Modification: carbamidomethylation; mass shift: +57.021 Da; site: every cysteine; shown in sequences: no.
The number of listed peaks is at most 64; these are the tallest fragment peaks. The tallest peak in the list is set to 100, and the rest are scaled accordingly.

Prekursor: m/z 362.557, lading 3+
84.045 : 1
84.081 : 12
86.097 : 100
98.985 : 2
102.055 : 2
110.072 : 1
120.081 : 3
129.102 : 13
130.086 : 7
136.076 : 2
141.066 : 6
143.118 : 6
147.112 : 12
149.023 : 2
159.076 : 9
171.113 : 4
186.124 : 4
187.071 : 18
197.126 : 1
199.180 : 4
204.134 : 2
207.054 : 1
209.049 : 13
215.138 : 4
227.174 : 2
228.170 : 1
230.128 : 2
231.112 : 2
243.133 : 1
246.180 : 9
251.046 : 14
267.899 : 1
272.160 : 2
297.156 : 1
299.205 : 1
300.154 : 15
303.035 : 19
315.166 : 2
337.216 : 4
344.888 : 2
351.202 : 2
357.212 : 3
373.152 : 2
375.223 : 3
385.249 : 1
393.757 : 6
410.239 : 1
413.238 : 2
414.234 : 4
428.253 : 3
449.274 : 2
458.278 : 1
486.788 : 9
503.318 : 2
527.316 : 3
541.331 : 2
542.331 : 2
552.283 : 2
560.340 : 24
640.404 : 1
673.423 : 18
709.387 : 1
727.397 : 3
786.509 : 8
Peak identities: 84.045 [imm(E-H2O)], 84.081 [imm(K-NH3)], 86.097 [imm(L/I)], 102.055 [imm(E)], 129.102 [y1-H2O], 130.086 [y1-NH3], 143.118 [a2], 147.112 [y1], 159.076 [GE-CO internal], 171.113 [b2], 186.124 [GK internal], 187.071 [GE internal], 199.180 [LL-CO internal], 215.138 [EL-CO internal], 227.174 [LL internal], 228.170 [y2-H2O], 243.133 [EL internal], 246.180 [y2], 272.160 [a3], 297.156 [GKE-H2O internal], 299.205 [LGK internal], 300.154 [b3], 315.166 [GKE internal], 337.216 [y6++], 357.212 [y3-H2O], 375.223 [y3], 393.757 [y7++], 413.238 [b4], 414.234 [GKEV internal], 428.253 [LGKE internal], 449.274 [y8-H2O++], 458.278 [y8++], 486.788 [y9++], 503.318 [y4], 542.331 [y5-H2O], 560.340 [y5], 673.423 [y6], 786.509 [y7]
What it could be:
1. LGELLGKEVK [99%]
Calculated monoisotopic mass: 1084.6492 Da | Explained intensity: 78% | Cleavages seen: 9 of 9 | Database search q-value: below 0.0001 | Source protein: Phosphoglycerate kinase (pgk, A0ABM5M189) | Residues: 80-89 | Order not shown by the fragments: none

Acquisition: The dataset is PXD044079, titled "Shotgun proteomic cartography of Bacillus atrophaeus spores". The sample originates from Bacillus atrophaeus ATCC 9372. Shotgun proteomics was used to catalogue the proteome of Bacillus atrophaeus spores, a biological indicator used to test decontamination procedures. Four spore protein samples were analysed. Experimental condition: strain: ATCC 9372; material: spores; extract: SDS-PAGE single band, trypsin digest. Proteins were subjected to digestion with trypsin. For these measurements the instrument was Q Exactive HF.